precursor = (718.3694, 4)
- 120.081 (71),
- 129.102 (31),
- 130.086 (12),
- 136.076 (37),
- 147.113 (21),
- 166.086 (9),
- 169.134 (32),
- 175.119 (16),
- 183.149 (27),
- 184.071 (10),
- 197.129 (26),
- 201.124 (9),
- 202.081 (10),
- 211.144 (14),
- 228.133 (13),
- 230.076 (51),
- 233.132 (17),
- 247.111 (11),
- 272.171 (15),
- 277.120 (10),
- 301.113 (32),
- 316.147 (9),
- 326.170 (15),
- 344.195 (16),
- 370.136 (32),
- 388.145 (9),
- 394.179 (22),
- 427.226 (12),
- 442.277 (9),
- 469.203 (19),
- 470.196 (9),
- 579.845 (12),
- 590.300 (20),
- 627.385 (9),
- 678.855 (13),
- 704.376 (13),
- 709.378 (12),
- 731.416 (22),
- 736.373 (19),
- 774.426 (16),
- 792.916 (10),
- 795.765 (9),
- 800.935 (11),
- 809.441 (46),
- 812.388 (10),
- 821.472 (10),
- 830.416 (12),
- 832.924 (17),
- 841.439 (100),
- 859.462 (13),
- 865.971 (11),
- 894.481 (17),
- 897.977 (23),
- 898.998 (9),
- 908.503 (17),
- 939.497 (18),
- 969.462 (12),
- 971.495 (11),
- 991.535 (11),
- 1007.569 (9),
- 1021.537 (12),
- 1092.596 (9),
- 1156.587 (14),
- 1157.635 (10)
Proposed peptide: NDASVPVFVM[+15.9949]LPLDTVTM[+15.9949]SGHLNKPR
Match probability: 99%
Chemical formula: C125H204N34O39S2 | Precursor error: +0.6 ppm | Share of listed intensity explained: 66% | Cleavages seen: 14 of 25 | Neutral mass: 2869.448 Da
Peak identities: 120.08: immonium F, 169.13: internal-VP-CO, 175.12: y1+, 183.15: internal-LP-CO, 197.13: internal-VP, 201.12: internal-TV, 202.08: a2+, 211.14: internal-LP, 228.13: internal-LN, 230.08: b2+, 247.11: internal-VM[+15.9949], 272.17: y2+, 301.11: b3+, 316.15: internal-DTV, 326.17: internal-PLD, 344.20: internal-PVF, 370.14: b4-H2O+, 388.15: b4+, 394.18: internal-FVM[+15.9949], 469.20: b5-H2O+, 590.30: internal-PVFVM[+15.9949], 678.86: y12++, 736.37: y13++, 792.92: y14++, 809.44: y15-CH4SO++, 812.39: b8-H2O+, 821.47: y7+, 832.92: y15-NH3++, 841.44: y15++, 897.98: y16++, 908.50: y8+, 939.50: y17-CH4SO++, 971.50: y17++, 991.54: y9-CH4SO+, 1156.59: y10+

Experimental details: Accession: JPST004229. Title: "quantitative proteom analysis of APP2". The sample is from Arabidopsis thaliana. The proteins underwent trypsin digestion. The instrument was Orbitrap Exploris 480, and the fragmentation method was HCD.